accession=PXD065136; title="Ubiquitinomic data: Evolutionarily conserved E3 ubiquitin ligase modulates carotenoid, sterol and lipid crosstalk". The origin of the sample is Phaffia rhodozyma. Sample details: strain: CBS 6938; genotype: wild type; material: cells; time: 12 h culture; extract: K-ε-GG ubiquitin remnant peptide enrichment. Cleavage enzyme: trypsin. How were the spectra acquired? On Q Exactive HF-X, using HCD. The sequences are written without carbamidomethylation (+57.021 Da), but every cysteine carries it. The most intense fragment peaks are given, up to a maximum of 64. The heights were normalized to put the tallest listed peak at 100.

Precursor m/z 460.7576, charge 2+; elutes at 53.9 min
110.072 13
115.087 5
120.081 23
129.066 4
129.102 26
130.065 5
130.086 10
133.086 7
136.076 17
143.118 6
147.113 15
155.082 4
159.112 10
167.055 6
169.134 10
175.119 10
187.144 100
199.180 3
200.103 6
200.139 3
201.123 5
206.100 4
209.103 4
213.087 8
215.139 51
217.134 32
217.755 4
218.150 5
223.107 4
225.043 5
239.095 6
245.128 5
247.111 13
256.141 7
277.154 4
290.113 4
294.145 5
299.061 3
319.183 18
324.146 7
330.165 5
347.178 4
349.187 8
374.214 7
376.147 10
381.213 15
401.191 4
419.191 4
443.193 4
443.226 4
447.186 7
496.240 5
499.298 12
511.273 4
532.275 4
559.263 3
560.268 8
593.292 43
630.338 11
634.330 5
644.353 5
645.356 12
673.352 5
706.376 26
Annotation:
m/z 147.113: y1
m/z 218.150: y2
m/z 381.213: y3
m/z 496.240: y4
m/z 593.292: y5
m/z 706.376: y6
m/z 215.139: b2
m/z 129.102: y1-18
m/z 130.086: y1-17
m/z 200.139: y2-18
m/z 201.123: y2-17
m/z 187.144: a2
m/z 213.087: int PD
m/z 376.147: int PDY
m/z 447.186: int PDYA
m/z 136.076: immonium Y
Ranking: {"TLLPDYAK": "near certain"}
Modifications: none; Molecular formula: C43H69N9O13; Theoretical neutral mass: 919.5015 Da; Error: -0.9 ppm; Matched intensity: 50%; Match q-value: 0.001; Precursor neutral mass: 919.501 Da